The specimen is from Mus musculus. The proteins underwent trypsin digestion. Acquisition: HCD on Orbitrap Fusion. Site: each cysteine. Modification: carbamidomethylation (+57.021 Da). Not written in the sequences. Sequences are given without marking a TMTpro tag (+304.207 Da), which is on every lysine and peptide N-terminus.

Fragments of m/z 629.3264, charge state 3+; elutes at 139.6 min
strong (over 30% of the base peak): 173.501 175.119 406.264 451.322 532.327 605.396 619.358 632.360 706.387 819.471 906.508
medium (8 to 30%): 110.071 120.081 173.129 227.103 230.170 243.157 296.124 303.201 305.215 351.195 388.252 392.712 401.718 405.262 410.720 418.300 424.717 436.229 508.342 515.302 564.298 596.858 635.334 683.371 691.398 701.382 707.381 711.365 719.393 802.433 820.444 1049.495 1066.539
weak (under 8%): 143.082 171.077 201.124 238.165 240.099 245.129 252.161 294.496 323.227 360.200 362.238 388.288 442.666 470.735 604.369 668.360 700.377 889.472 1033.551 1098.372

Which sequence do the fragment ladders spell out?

Precursor (3+) at m/z 629.3264: neutral mass 1884.957 Da.

Stepping through the y ions from the C-terminus, beginning from water plus a proton (19.018):
y1 175.119: +156.101 = R
y(n) 532.327: +357.208 = a stretch of undetermined residues
y(n) 619.358: +87.031 = S
y(n) 706.387: +87.029 = S
y(n) 819.471: +113.084 = L/I
y(n) 906.508: +87.037 = S
y(n) 1066.539: +160.031 = C(+57.02)
Subtracting the last y ion from MH+: 819.43 = a stretch of undetermined residues

Beginning at a proton (1.007), read the b ions from the N-terminus:
b1 406.264: +405.257 = T with the terminal +304.21
b3 632.360: +226.096 = a gap consistent with E + P
b4 719.393: +87.033 = S
b5 820.444: +101.051 = T

Result: T{226.096}STCSLSS{357.208}R, incomplete where a mass is shown. I and L are not distinguished.

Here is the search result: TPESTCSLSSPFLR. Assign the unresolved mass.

226.096 = PE (calculated 226.095)
357.208 = PFL (calculated 357.205)
Calculated mass 1884.958 Da; observed 1884.957 Da.

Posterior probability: 0.99
Labelled peaks: 120.081 (imm(F)); 173.129 (int. SL-CO); 175.119 (y1); 201.124 (int. SL); 227.103 (int. PE); 245.129 (int. PF); 305.215 (cleaved tag); 406.264 (b1); 515.302 (y4-NH3); 532.327 (y4); 604.369 (a3); 619.358 (y5); 632.360 (b3); 691.398 (a4); 701.382 (b4-H2O); 706.387 (y6); 719.393 (b4); 802.433 (b5-H2O); 819.471 (y7); 820.444 (b5); 906.508 (y8); 1049.495 (b7-H2O); 1066.539 (y9)